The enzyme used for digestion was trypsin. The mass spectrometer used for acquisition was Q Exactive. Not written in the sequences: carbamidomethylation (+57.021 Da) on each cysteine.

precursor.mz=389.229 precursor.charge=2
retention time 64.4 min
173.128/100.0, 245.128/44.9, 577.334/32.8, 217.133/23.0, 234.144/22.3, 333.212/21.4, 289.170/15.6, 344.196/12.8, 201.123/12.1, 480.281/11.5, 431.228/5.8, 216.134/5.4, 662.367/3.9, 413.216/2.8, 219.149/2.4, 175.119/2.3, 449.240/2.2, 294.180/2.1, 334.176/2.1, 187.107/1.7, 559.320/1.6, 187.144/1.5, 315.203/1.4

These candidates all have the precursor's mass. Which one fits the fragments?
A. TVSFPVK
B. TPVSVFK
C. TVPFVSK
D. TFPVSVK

(C)

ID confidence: 98%
Annotated peaks: 234.144 (y2) | 333.212 (y3) | 480.281 (y4) | 577.334 (y5) | 289.170 (y5²⁺) | 201.123 (b2) | 216.134 (y2-H2O) | 315.203 (y3-H2O) | 559.320 (y5-H2O) | 173.128 (a2) | 187.107 (internal-VS) | 217.133 (internal-PF-CO) | 245.128 (internal-PF) | 334.176 (internal-FVS) | 344.196 (internal-VPF) | 431.228 (internal-PFVS)